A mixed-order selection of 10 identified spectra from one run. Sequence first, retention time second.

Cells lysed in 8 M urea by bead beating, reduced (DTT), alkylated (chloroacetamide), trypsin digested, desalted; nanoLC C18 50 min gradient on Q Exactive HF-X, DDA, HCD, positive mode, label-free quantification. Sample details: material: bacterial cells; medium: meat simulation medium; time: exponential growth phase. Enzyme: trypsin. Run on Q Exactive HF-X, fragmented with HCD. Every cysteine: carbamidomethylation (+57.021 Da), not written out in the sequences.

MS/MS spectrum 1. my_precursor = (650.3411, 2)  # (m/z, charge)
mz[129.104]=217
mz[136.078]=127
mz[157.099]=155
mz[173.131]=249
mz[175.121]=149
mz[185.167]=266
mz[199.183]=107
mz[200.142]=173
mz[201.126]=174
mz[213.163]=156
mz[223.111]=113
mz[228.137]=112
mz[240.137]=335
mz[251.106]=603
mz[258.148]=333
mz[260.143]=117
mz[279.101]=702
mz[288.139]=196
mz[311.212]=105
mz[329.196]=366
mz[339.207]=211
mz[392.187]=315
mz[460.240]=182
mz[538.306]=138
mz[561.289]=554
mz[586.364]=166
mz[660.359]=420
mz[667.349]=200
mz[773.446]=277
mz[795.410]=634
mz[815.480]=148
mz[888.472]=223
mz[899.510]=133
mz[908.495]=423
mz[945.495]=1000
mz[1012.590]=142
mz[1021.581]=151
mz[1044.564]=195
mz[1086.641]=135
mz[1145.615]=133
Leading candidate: DYLIQEYSLR (prob. 99%)
Assignments: b2 at 279.101 | y6 at 795.410 | a2 at 251.106 | y7 at 908.495 | b3 at 392.187 | y5 at 667.349 | y8 at 1021.581 | y1 at 175.121 | y4 at 538.306 | imm Y at 136.078
tR = 51.8 min

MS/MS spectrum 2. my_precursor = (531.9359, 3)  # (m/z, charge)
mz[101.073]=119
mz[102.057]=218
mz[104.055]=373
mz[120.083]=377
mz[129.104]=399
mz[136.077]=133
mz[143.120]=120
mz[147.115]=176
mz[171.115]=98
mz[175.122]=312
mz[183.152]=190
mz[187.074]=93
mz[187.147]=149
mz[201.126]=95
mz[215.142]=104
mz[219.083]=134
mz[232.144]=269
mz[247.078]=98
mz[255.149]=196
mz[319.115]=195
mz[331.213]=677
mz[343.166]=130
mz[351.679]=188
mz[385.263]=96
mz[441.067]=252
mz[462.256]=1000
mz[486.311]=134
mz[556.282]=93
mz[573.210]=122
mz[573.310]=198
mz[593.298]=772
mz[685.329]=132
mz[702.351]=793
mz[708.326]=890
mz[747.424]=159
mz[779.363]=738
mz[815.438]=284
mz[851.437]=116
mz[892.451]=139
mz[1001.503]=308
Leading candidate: KTSQQELADMMVGR (prob. 99%)
Assignments: y4 at 462.256 | y6 at 708.326 | b6 at 702.351 | y5 at 593.298 | y7 at 779.363 | y3 at 331.213 | imm M at 104.055 | y1 at 175.122 | b9 at 1001.503 | b7 at 815.438 | y2 at 232.144 | imm E at 102.057 | b5 at 573.310 | b6(2+) at 351.679 | y8 at 892.451 | int(DM-28) at 219.083 | b6-17 at 685.329 | b6-17(2+) at 343.166 | imm Q at 101.073 | int(DM) at 247.078 | b5-17 at 556.282 | int(AD) at 187.074
tR = 45.3 min

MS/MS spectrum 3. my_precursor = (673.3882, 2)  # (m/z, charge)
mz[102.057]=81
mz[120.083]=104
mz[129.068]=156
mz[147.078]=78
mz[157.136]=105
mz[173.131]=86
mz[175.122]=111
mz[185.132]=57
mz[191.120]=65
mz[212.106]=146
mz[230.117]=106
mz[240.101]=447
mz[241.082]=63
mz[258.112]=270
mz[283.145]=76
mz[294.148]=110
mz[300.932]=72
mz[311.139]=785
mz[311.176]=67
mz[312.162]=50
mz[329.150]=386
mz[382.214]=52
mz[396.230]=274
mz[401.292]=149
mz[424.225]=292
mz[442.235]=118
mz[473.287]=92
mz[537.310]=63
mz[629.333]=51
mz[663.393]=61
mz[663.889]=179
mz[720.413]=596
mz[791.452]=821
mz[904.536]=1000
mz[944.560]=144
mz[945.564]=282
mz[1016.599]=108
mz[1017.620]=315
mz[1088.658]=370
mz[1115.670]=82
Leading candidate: EQAILAGFDLIR (prob. 99%)
Assignments: y8 at 904.536 | y7 at 791.452 | b3-18 at 311.139 | y6 at 720.413 | b2-18 at 240.101 | b3 at 329.150 | y10 at 1088.658 | y9 at 1017.620 | b4-18 at 424.225 | y7(2+) at 396.230 | b2 at 258.112 | int(AG) at 129.068 | y3 at 401.292 | b4 at 442.235 | y1 at 175.122 | a2 at 230.117 | int(AI-28) at 157.136 | imm F at 120.083 | a1 at 102.057 | b2-17 at 241.082 | b5-18 at 537.310 | y5 at 663.393 | int(AI) at 185.132
tR = 60.4 min

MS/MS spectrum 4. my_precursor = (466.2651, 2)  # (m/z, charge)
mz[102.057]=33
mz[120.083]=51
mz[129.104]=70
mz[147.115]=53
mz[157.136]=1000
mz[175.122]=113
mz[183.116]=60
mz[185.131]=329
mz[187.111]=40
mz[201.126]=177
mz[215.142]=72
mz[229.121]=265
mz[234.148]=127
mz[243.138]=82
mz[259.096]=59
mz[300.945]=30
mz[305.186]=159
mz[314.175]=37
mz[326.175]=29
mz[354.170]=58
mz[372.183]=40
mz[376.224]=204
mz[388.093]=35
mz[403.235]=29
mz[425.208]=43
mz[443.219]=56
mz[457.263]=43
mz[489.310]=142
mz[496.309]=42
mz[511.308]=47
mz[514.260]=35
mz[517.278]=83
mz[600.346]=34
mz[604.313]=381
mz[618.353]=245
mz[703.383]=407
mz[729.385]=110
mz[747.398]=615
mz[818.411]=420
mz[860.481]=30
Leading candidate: ALEEIAASK (prob. 99%)
Assignments: a2 at 157.136 | y7 at 747.398 | b2 at 185.131 | y6 at 618.353 | y4 at 376.224 | y3 at 305.186 | y5 at 489.310 | y2 at 234.148 | y7-18 at 729.385 | int(LE) at 243.138 | int(LE-28) at 215.142 | y1-18 at 129.104 | int(EE) at 259.096 | int(LEE-18) at 354.170 | b4 at 443.219 | y1 at 147.115 | parent-18(2+) at 457.263 | b4-18 at 425.208 | int(LEE) at 372.183 | b3 at 314.175 | y6-18 at 600.346 | imm E at 102.057 | y8 at 860.481
Looks chimeric with: IDVSNVER, charge 2, m/z 466.25; its peaks: y1 at 175.122 | b2 at 229.121 | y3 at 403.235 | y4 at 517.278 | y5 at 604.313 | y6 at 703.383 | y7 at 818.411
tR = 33.5 min

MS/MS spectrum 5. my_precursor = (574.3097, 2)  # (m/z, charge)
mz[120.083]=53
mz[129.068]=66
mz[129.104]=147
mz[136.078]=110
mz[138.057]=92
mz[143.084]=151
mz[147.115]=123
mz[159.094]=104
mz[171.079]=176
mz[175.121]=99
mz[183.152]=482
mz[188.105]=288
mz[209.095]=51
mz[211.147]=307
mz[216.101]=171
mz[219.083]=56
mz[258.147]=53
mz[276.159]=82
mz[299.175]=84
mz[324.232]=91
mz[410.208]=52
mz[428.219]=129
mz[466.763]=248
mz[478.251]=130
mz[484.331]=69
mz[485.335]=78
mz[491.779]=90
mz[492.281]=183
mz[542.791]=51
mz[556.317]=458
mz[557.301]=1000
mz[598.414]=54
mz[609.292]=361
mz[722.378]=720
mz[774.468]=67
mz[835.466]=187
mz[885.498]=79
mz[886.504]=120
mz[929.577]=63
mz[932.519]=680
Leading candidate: NTPIIMMTAR (prob. 99%)
Assignments: y6 at 722.378 | y8 at 932.519 | y5 at 609.292 | a2 at 188.105 | y8(2+) at 466.763 | y7 at 835.466 | b2 at 216.101 | y4 at 478.251 | y1 at 175.121 | int(PII) at 324.232
tR = 47.0 min

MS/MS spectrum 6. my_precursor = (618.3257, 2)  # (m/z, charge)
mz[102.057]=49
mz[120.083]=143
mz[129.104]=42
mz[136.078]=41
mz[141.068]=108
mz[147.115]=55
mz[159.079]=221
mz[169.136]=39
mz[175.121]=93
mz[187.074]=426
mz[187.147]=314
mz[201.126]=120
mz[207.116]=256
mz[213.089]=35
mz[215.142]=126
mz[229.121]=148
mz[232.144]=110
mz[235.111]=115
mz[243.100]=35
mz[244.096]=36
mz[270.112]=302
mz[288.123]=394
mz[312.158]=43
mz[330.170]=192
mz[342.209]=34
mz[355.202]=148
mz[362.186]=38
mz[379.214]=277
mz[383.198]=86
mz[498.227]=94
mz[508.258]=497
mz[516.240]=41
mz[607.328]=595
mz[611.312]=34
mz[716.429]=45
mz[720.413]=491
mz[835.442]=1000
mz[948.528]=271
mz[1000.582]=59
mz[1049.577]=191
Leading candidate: GETLDLVEFGR (prob. 99%)
Assignments: y7 at 835.442 | y5 at 607.328 | y4 at 508.258 | y6 at 720.413 | b2 at 187.074 | b3 at 288.123 | int(TL-28) at 187.147 | b3-18 at 270.112 | y3 at 379.214 | y8 at 948.528 | a2 at 159.079 | int(TLD) at 330.170 | y9 at 1049.577 | int(LD) at 229.121 | imm F at 120.083 | int(TL) at 215.142 | int(LD-28) at 201.126 | y2 at 232.144 | b5-18 at 498.227 | y1 at 175.121 | b4-18 at 383.198 | imm E at 102.057 | int(TLD-18) at 312.158 | b5 at 516.240 | y3-17 at 362.186 | b6-18 at 611.312 | int(LDL) at 342.209
tR = 53.2 min

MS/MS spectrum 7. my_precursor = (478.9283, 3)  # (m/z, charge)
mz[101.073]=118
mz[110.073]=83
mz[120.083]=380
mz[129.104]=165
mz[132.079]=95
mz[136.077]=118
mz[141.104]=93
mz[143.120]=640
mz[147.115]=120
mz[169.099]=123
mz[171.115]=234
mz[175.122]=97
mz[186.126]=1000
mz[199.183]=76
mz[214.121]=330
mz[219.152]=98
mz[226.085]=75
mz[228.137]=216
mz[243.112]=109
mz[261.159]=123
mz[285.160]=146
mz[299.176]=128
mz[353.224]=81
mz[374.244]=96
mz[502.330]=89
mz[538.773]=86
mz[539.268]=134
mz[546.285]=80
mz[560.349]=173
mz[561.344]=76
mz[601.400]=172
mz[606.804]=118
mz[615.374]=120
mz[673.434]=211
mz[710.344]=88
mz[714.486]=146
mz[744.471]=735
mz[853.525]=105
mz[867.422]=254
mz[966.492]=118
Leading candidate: AVGLQVSAYHFSR (prob. 99%)
Assignments: a2 at 143.120 | imm F at 120.083 | y7 at 867.422 | b2 at 171.115 | b3 at 228.137 | y9-17(2+) at 539.268 | int(GLQ) at 299.176 | imm Q at 101.073 | y8 at 966.492 | imm Y at 136.077 | y1 at 175.122 | y9-18(2+) at 538.773 | imm H at 110.073 | y4 at 546.285
Looks chimeric with: NVALSVLNK, charge 2, m/z 479.30; its peaks: y1 at 147.115 | b2 at 214.121 | y2 at 261.159 | b3 at 285.160 | y3 at 374.244 | y5 at 560.349 | y6 at 673.434 | y7 at 744.471
tR = 44.0 min

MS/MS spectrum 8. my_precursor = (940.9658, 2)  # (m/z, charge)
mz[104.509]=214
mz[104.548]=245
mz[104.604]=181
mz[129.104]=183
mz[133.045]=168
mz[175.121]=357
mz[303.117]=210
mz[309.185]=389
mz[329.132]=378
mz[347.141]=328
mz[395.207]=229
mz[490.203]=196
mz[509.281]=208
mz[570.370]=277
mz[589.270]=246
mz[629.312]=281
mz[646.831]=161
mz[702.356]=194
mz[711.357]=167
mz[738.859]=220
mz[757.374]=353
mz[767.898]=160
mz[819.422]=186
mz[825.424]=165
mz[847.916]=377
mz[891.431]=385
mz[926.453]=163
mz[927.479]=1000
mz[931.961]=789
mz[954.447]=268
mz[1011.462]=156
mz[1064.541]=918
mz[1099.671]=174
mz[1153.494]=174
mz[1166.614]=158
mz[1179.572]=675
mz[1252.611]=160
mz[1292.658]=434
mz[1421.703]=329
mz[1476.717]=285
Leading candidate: VSCLELDHGIQSFGYR (prob. 99%)
Assignments: y8 at 927.479 | y9 at 1064.541 | parent-18(2+) at 931.961 | y10 at 1179.572 | y11 at 1292.658 | y15(2+) at 891.431 | b3-18 at 329.132 | y14(2+) at 847.916 | y1 at 175.121 | y6 at 757.374 | y12 at 1421.703 | b3 at 347.141 | y5 at 629.312 | b8 at 954.447 | b5 at 589.270 | y3 at 395.207 | int(SCLE) at 490.203 | b6 at 702.356 | imm C(cam) at 133.045 | y12(2+) at 711.357 | a8 at 926.453 | y11(2+) at 646.831 | y13(2+) at 767.898 | b11 at 1252.611 | b9 at 1011.462
tR = 49.2 min

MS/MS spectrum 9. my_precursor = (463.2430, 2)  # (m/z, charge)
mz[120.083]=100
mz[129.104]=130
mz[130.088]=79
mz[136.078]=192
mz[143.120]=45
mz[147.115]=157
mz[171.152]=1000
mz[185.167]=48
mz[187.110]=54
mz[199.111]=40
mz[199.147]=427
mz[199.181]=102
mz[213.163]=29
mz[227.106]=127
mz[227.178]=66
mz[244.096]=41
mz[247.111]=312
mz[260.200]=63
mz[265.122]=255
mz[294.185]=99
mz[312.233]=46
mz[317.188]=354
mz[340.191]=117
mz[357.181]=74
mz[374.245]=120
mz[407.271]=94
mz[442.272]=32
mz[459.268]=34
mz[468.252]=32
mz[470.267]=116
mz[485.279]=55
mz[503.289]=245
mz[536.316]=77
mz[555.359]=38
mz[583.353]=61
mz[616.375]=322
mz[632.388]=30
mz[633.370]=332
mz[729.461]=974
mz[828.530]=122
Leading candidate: EYPELFK (prob. 99%)
Assignments: y5(2+) at 317.188 | y5 at 633.370 | a2 at 265.122 | imm Y at 136.078 | y1 at 147.115 | y1-18 at 129.104 | int(PEL) at 340.191 | imm F at 120.083 | y2 at 294.185 | y3 at 407.271 | y1-17 at 130.088 | y4 at 536.316
tR = 46.6 min

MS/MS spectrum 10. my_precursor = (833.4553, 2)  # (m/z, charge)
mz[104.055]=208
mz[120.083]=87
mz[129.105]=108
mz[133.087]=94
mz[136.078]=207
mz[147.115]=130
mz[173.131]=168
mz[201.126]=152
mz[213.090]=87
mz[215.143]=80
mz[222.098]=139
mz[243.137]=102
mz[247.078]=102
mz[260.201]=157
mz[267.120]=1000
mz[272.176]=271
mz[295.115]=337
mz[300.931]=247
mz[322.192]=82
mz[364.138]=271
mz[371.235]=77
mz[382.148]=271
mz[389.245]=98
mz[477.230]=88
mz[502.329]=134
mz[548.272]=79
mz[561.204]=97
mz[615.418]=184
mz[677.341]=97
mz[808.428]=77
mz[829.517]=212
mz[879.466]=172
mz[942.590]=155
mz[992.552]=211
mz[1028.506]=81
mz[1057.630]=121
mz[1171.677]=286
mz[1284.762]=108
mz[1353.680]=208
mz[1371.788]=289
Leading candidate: MYSLNDIDVLLEIK (prob. 99%)
Assignments: a2 at 267.120 | b2 at 295.115 | y12 at 1371.788 | y10 at 1171.677 | b3 at 382.148 | b3-18 at 364.138 | y7 at 829.517 | imm M at 104.055 | imm Y at 136.078 | y5 at 615.418 | int(SL-28) at 173.131 | y2 at 260.201 | y8 at 942.590 | int(SL) at 201.126 | y4 at 502.329 | y1 at 147.115 | y9 at 1057.630 | y1-18 at 129.105 | y11 at 1284.762 | int(LE) at 243.137 | y3 at 389.245 | b4-18 at 477.230 | int(LE-28) at 215.143 | y3-18 at 371.235
Looks chimeric with: MDANEIIAFIANSEK, charge 2, m/z 833.42; its peaks: b2 at 247.078 | y5 at 548.272 | b5 at 561.204 | y7 at 808.428 | y8 at 879.466 | y9 at 992.552
tR = 66.0 min